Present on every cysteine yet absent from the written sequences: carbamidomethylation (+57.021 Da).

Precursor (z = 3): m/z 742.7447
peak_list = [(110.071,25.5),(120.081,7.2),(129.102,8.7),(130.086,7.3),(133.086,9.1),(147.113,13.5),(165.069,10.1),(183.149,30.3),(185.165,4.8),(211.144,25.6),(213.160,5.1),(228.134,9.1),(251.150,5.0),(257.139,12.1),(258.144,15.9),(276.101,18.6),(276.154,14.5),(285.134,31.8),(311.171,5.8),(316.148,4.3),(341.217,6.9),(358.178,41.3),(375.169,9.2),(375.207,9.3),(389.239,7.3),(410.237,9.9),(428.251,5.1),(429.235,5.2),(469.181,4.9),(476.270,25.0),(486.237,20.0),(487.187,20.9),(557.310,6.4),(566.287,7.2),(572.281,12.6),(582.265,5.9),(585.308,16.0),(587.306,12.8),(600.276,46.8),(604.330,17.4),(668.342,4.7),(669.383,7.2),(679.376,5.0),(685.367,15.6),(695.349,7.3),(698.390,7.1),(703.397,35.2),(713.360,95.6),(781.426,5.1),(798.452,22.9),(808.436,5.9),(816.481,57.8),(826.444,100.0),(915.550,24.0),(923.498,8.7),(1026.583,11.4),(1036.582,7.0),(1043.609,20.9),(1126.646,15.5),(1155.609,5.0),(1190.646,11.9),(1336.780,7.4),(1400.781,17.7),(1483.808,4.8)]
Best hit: HFSDILLPLM(+15.99)QVIVQSIEK, probability 0.99
Elemental formula: C102H168N24O29S
Mass error: -0.3 ppm
Explained intensity: 89%
Backbone bonds with an ion: 15 of 18
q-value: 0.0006
Source protein: Importin-5 (LOC118262844, A0A2H1V8C6)
Protein positions: 221-239
Observed mass: 2225.212 Da
Residues whose order the peaks leave open: H1-F2, S3-I5
Fragment annotation: Imm-H 110.07; Imm-F 120.08; y1-18 129.10; y1-17 130.09; y1 147.11; LP-28 internal 183.15; VI-28 internal 185.17; LP internal 211.14; VI internal 213.16; QV internal 228.13; a2 257.14; y2-18 258.14; M(+15.99)Q internal 276.10; y2 276.15; b2 285.13; SDI internal 316.15; QVI internal 341.22; PLM(+15.99) internal 358.18; M(+15.99)QV internal 375.17; y3 389.24; IVQS internal 428.25; SDIL internal 429.24; b4-18 469.18; y4 476.27; PLM(+15.99)Q internal 486.24; a5 572.28; b5-18 582.27; PLM(+15.99)QV internal 585.31; y5-17 587.31; b5 600.28; y5 604.33; a6 685.37; b6-18 695.35; PLM(+15.99)QVI internal 698.39; y6 703.40; b6 713.36; a7 798.45; b7-18 808.44; y7 816.48; b7 826.44; y8 915.55; b8 923.50; y9-17 1026.58; b9 1036.58; y9 1043.61; y10-64 1126.65; y10 1190.65; y12-64 1336.78; y12 1400.78

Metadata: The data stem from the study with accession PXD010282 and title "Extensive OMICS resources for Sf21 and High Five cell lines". Organisms in this study: Spodoptera frugiperda and Trichoplusia ni. Sample details: strain: Sf21; material: cells; extract: tryptic peptides, high pH reversed-phase prefractionated; method: MaxQuant Andromeda peak list, HCD FTMS. The protein sample was treated with trypsin for digestion. Fragments with a clear isotope pattern were recalculated as singly charged ions.